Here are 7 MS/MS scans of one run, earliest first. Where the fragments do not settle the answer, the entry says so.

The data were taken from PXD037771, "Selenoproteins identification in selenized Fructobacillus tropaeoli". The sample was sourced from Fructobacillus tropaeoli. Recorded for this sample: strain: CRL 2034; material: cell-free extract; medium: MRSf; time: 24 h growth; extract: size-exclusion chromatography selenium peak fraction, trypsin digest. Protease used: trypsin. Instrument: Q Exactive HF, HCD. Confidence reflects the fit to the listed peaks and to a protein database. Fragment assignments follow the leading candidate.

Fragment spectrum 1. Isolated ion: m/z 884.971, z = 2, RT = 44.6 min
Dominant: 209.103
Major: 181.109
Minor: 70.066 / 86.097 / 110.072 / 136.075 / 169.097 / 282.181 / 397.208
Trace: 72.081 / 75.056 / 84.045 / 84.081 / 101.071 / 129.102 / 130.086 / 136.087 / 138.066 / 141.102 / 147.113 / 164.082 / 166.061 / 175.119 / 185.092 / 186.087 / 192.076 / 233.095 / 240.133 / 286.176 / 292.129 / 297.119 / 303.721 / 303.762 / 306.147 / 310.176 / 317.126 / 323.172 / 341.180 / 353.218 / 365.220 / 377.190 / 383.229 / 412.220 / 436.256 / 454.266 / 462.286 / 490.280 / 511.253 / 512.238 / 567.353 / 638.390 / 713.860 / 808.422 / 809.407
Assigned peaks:
| m/z | ion |
|---|---|
| 147.113 | y1 +K |
| 310.176 | y2 +Y |
| 397.208 | y3 +S |
| 511.253 | y4 +N |
| 808.422 | y7 +PTV |
| 209.103 | b2 +HA |
| 377.190 | b4 +PA |
| 490.280 | b5 +L |
| 129.102 | y1-H2O |
| 130.086 | y1-NH3 |
| 181.109 | a2 |
| 462.286 | a5 |
| 141.102 | int AP-CO |
| 169.097 | int AP |
| 186.087 | int AN |
| 240.133 | int APA |
| 282.181 | int PAL |
| 286.176 | int ALT |
| 353.218 | int APAL |
| 383.229 | int PALT |
| 412.220 | int NPTV |
| 454.266 | int PALTA |
| 567.353 | int PALTAL |
| 70.066 | imm. P |
| 72.081 | imm. V |
| 84.081 | imm. K-NH3 |
| 86.097 | imm. L/I |
| 110.072 | imm. H |
| 136.075 | imm. Y |
Proposed sequence: HAPALTALANPTVNSYK as its M+1 isotope
Certainty: 0.85
Competing matches: HAPALTALANPTVN(+0.98)SYK (prob. 0.10)
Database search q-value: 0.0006
From protein: Glutamine synthetase (FTRO_0021440, A0A3F3GY18)
Taxon: Fructobacillus tropaeoli
Precursor neutral mass: 1767.927 Da (M+1 peak)
Residues the ladder does not order: H1-A2, P3-A4, T6-N10, P11-V13

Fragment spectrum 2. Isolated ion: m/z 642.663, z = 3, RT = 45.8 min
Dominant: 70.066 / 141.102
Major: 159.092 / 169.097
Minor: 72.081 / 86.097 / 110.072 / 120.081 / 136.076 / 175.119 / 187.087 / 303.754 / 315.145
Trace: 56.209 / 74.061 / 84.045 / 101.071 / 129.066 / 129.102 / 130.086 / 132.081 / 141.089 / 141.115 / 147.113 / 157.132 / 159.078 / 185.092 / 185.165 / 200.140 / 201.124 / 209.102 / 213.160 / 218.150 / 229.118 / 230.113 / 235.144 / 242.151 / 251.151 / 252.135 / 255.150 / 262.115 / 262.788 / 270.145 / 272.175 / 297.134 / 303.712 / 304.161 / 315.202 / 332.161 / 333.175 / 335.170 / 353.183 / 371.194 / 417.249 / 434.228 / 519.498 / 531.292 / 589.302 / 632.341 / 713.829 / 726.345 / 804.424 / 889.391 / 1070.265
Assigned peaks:
| m/z | ion |
|---|---|
| 175.119 | y1 +R |
| 304.161 | y2 +E |
| 417.249 | y3 +L |
| 531.292 | y4 +N |
| 632.341 | y5 +T |
| 804.424 | y7 +AT |
| 169.097 | b2 +PA |
| 141.102 | a2 |
| 201.124 | int LD-CO |
| 229.118 | int LD |
| 251.151 | int HL |
| 252.135 | int PAT-H2O |
| 270.145 | int PAT |
| 371.194 | int PATT |
| 589.302 | int PATTFA |
| 70.066 | imm. P |
| 74.061 | imm. T |
| 84.045 | imm. E-H2O |
| 86.097 | imm. L/I |
| 110.072 | imm. H |
| 120.081 | imm. F |
Proposed sequence: PAPATTFAHLDATTNLER
Certainty: 0.60
Precursor neutral mass: 1924.967 Da

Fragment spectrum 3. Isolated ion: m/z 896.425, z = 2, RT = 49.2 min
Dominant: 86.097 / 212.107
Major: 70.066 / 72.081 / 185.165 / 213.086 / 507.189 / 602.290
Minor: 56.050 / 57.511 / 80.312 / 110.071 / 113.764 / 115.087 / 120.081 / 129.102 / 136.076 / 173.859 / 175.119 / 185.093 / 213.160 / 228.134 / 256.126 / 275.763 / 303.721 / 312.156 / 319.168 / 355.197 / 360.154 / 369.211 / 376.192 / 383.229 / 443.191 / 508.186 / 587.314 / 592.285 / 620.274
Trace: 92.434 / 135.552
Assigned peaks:
| m/z | ion |
|---|---|
| 175.119 | y1 +R |
| 319.168 | y3 +SG |
| 376.192 | y4 +G |
| 602.290 | y6 +PE |
| 213.160 | b2 +VI |
| 185.165 | a2 |
| 185.093 | int PD-CO |
| 213.086 | int PD |
| 360.154 | int PDF |
| 507.189 | int PDFM(+15.99) |
| 620.274 | int PDFM(+15.99)I |
| 70.066 | imm. P |
| 72.081 | imm. V |
| 86.097 | imm. L/I |
| 120.081 | imm. F |
Proposed sequence: VIPDFM(+15.99)IQGGDPEGSGR as its M+1 isotope
Certainty: 0.60
Precursor neutral mass: 1790.835 Da (M+1 peak)

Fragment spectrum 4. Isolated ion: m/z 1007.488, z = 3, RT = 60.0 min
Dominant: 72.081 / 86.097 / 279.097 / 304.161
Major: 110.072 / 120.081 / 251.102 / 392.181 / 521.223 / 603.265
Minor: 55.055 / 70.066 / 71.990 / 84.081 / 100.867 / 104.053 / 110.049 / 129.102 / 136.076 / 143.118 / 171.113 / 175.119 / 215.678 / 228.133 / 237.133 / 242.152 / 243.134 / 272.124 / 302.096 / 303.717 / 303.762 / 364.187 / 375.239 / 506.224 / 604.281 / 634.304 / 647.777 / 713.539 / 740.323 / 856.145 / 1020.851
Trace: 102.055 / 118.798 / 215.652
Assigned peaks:
| m/z | ion |
|---|---|
| 175.119 | y1 +R |
| 304.161 | y2 +E |
| 506.224 | y4 +SD |
| 603.265 | y5 +P |
| 740.323 | y6 +H |
| 279.097 | b2 +DY |
| 392.181 | b3 +I |
| 521.223 | b4 +E |
| 634.304 | b5 +I |
| 251.102 | a2 |
| 364.187 | a3 |
| 143.118 | int VA-CO |
| 171.113 | int VA |
| 237.133 | int VH |
| 243.134 | int IE |
| 272.124 | int GDV |
| 70.066 | imm. P |
| 72.081 | imm. V |
| 86.097 | imm. L/I |
| 102.055 | imm. E |
| 104.053 | imm. M |
| 110.072 | imm. H |
| 120.081 | imm. F |
| 136.076 | imm. Y |
Proposed sequence: DYIEIATTRPETMFGDVAVAVHPSDER as its M+1 isotope
Certainty: 0.90
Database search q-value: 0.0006
From protein: Valine--tRNA ligase (valS, A0A3F3GZL7)
Taxon: Fructobacillus tropaeoli
Precursor neutral mass: 3019.442 Da (M+1 peak)
Residues the ladder does not order: D1-Y2, A6-V21, S24-D25

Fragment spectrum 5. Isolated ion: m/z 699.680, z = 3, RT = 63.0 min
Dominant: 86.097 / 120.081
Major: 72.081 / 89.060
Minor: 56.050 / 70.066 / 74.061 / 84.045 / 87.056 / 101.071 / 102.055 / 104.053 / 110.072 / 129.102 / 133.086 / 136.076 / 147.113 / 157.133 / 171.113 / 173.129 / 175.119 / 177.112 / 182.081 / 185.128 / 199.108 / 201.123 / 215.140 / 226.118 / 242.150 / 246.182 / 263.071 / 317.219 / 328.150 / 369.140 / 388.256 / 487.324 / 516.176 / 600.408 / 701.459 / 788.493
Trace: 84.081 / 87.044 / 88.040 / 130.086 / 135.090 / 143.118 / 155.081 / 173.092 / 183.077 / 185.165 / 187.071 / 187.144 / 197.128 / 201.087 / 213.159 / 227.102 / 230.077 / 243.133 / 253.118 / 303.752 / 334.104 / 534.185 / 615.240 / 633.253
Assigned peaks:
| m/z | ion |
|---|---|
| 147.113 | y1 +K |
| 74.061 | y1²⁺ |
| 246.182 | y2 +V |
| 317.219 | y3 +A |
| 388.256 | y4 +A |
| 487.324 | y5 +V |
| 600.408 | y6 +I |
| 701.459 | y7 +T |
| 788.493 | y8 +S |
| 201.087 | b2 +EA |
| 534.185 | b5 +ADM(+15.99) |
| 633.253 | b6 +V |
| 129.102 | y1-H2O |
| 130.086 | y1-NH3 |
| 183.077 | b2-H2O |
| 369.140 | b4-H2O |
| 516.176 | b5-H2O |
| 615.240 | b6-H2O |
| 102.055 | a1 |
| 173.092 | a2 |
| 143.118 | int VA-CO |
| 157.133 | int LA-CO |
| 171.113 | int VA |
| 185.128 | int LA |
| 185.165 | int VL-CO |
| 187.071 | int AD |
| 187.144 | int TI-CO |
| 197.128 | int TI-H2O |
| 213.159 | int VL |
| 215.140 | int TI |
| 230.077 | int DN |
| 242.150 | int VAA |
| 263.071 | int DM(+15.99) |
| 72.081 | imm. V |
| 84.045 | imm. E-H2O |
| 84.081 | imm. K-NH3 |
| 86.097 | imm. L/I |
| 87.056 | imm. N |
| 88.040 | imm. D |
| 104.053 | imm. M |
| 120.081 | imm. F |
Proposed sequence: EAADM(+15.99)VLADDNFSTIVAAVK as its M+1 isotope
Certainty: 0.99
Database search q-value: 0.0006
From protein: P-type Ca(2+) transporter (pacL, A0A3F3H4F5)
Taxon: Fructobacillus tropaeoli
Precursor neutral mass: 2096.018 Da (M+1 peak)
Residues the ladder does not order: E1-A2, A3-M5, L7-F12

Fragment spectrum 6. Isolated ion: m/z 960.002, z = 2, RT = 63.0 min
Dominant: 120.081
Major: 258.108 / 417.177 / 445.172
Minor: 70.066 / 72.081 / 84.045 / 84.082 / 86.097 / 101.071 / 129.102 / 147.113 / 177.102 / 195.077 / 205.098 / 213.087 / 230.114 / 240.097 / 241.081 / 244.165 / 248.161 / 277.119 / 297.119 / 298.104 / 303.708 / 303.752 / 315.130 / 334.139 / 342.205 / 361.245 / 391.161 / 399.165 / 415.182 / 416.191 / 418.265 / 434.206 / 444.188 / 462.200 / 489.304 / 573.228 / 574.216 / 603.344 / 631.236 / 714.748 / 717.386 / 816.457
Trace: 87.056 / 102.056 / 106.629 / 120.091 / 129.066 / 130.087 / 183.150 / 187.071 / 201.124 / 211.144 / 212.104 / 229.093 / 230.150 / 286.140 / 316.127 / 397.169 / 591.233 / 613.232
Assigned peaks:
| m/z | ion |
|---|---|
| 147.113 | y1 +K |
| 248.161 | y2 +T |
| 361.245 | y3 +I |
| 418.265 | y4 +G |
| 489.304 | y5 +A |
| 603.344 | y6 +N |
| 717.386 | y7 +N |
| 816.457 | y8 +V |
| 258.108 | b2 +QE |
| 315.130 | b3 +G |
| 462.200 | b4 +F |
| 129.102 | y1-H2O |
| 130.087 | y1-NH3 |
| 230.150 | y2-H2O |
| 240.097 | b2-H2O |
| 241.081 | b2-NH3 |
| 297.119 | b3-H2O |
| 298.104 | b3-NH3 |
| 444.188 | b4-H2O |
| 445.172 | b4-NH3 |
| 573.228 | b5-H2O |
| 574.216 | b5-NH3 |
| 631.236 | b6-NH3 |
| 101.071 | a1 |
| 230.114 | a2 |
| 434.206 | a4 |
| 129.066 | int AG |
| 177.102 | int GF-CO |
| 187.071 | int EG |
| 205.098 | int GF |
| 229.093 | int NN |
| 277.119 | int FE |
| 286.140 | int GID |
| 316.127 | int EGF-H2O |
| 334.139 | int EGF |
| 342.205 | int IDI |
| 391.161 | int GFEG |
| 415.182 | int EGID |
| 72.081 | imm. V |
| 84.045 | imm. E-H2O |
| 84.082 | imm. K-NH3 |
| 86.097 | imm. L/I |
| 87.056 | imm. N |
| 102.056 | imm. E |
| 120.081 | imm. F |
Proposed sequence: QEGFEGIDILVNNAGITK as its M+1 isotope
Certainty: 0.99
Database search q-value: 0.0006
Precursor neutral mass: 1917.989 Da (M+1 peak)
Residues the ladder does not order: Q1-E2, E5-L10

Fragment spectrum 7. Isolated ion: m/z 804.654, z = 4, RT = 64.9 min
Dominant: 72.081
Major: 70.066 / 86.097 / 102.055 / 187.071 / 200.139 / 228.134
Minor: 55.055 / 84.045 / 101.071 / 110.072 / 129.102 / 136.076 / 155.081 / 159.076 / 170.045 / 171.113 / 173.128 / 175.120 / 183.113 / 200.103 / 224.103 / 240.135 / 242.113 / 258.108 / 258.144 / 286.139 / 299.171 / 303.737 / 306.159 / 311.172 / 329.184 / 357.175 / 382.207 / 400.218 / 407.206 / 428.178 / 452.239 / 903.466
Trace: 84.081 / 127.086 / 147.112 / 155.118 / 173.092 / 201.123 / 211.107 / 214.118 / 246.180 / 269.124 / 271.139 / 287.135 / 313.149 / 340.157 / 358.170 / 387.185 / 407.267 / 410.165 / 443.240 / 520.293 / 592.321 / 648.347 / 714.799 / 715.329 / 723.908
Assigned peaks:
| m/z | ion |
|---|---|
| 175.120 | y1 +R |
| 306.159 | y2 +M |
| 407.206 | y3 +T |
| 520.293 | y4 +L |
| 648.347 | y5 +Q |
| 903.466 | y8 +PGT |
| 452.239 | y8²⁺ |
| 228.134 | b2 +NL |
| 299.171 | b3 +A |
| 400.218 | b4 +T |
| 715.329 | b7 +GEE |
| 211.107 | b2-NH3 |
| 382.207 | b4-H2O |
| 200.139 | a2 |
| 127.086 | int PG-CO |
| 155.081 | int PG |
| 159.076 | int TG |
| 171.113 | int AV |
| 173.092 | int AT |
| 173.128 | int TV-CO |
| 183.113 | int TV-H2O |
| 187.071 | int GE |
| 200.103 | int AQ |
| 201.123 | int TV |
| 240.135 | int VGT-H2O |
| 258.108 | int GEA |
| 258.144 | int VGT |
| 269.124 | int AQS-H2O |
| 271.139 | int AAQ |
| 286.139 | int EVG |
| 287.135 | int AQS |
| 357.175 | int VGEA |
| 358.170 | int AAQS |
| 387.185 | int SIGE |
| 70.066 | imm. P |
| 72.081 | imm. V |
| 84.045 | imm. E-H2O |
| 86.097 | imm. L/I |
| 101.071 | imm. Q |
| 102.055 | imm. E |
Proposed sequence: NLATGEEVEVGEAVGTVAAQSIGEPGTQLTMR as its M+1 isotope
Certainty: 0.90
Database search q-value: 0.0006
From protein: DNA-directed RNA polymerase subunit beta' (rpoC, A0A3F3H2A3)
Taxon: Fructobacillus tropaeoli
Precursor neutral mass: 3214.587 Da (M+1 peak)
Residues the ladder does not order: N1-L2, G5-E7, V8-E24, P25-T27